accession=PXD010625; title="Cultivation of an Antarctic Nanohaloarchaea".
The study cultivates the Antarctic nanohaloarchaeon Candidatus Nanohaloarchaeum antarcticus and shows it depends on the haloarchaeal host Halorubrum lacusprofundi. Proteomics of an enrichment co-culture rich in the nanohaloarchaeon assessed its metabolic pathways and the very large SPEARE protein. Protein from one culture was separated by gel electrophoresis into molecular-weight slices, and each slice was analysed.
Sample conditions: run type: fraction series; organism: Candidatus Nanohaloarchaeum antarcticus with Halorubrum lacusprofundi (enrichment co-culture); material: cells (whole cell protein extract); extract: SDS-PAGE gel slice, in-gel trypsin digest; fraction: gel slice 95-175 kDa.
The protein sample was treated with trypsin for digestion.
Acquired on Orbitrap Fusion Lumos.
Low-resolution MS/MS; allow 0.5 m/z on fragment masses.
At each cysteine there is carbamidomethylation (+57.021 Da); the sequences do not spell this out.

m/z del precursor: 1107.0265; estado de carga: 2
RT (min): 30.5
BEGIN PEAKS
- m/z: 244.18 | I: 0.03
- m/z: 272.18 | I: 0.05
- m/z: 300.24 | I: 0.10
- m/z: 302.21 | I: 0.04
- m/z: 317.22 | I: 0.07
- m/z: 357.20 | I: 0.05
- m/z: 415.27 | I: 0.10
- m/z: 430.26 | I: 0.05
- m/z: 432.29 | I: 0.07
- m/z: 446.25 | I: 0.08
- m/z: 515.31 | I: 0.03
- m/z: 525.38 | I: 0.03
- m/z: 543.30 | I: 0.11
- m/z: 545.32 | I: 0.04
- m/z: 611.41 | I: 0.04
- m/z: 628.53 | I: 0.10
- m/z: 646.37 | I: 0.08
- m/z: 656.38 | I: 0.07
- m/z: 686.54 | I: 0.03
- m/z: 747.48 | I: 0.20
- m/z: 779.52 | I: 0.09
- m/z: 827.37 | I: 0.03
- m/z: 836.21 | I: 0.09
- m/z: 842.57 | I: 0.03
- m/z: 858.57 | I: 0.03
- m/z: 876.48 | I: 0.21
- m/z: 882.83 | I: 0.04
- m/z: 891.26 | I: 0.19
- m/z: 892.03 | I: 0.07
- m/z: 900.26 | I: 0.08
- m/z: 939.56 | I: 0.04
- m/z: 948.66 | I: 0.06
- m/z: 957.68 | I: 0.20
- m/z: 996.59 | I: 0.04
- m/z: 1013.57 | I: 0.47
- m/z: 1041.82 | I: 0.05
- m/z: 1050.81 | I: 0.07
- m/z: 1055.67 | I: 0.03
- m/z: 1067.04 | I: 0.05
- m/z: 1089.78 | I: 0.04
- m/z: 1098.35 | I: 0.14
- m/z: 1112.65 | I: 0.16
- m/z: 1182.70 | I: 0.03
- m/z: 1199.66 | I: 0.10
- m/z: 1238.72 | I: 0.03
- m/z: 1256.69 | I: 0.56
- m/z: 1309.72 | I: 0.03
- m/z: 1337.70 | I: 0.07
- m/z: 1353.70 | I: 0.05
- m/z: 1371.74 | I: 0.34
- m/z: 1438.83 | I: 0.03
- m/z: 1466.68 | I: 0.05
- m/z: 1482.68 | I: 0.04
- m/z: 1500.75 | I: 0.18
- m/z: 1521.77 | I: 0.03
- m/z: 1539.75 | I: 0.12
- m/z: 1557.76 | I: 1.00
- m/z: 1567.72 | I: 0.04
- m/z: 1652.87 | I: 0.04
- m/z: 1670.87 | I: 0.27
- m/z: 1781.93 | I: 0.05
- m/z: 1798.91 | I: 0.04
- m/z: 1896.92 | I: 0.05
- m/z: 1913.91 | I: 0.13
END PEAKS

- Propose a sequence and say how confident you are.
  LWDQLGEDGSVHETTVEAAR
Conf.: near certain, 99%

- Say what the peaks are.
  a2+ 272.18
b2+ 300.24
y3+ 317.22
b3+ 415.27
y4+ 446.25
a4+ 515.31
b4-H2O+ 525.38
b4+ 543.30
y5+ 545.32
y6+ 646.37
b5+ 656.38
y13++ 686.54
y7+ 747.48
y15++ 779.52
y16++ 836.21
b7+ 842.57
y8-H2O+ 858.57
y8+ 876.48
y17-H2O++ 891.26
b8-H2O+ 939.56
y18++ or b8+ 957.68
y9+ 1013.57
precursor-H2O++ 1098.35
y10+ 1112.65
y11+ 1199.66
y12-H2O+ 1238.72
y12+ 1256.69
a12+ 1309.72
b12+ 1337.70
y13-H2O+ 1353.70
y13+ 1371.74
b13+ 1466.68
y14-H2O+ 1482.68
y14+ 1500.75
y15-H2O+ or a14+ 1539.75
y15+ 1557.76
b14+ 1567.72
y16-H2O+ 1652.87
y16+ 1670.87
y17-NH3+ 1781.93
y17+ 1798.91
y18+ 1913.91

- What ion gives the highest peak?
  The annotation at m/z 1557.76 is y15+, which stands for the last 15 residues (GEDGSVHETTVEAAR), charge 1+.

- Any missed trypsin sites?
  None were missed.

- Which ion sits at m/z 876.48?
  Ion: y8+. m/z: 876.48. Corresponds to the last 8 residues (ETTVEAAR), charge 1+.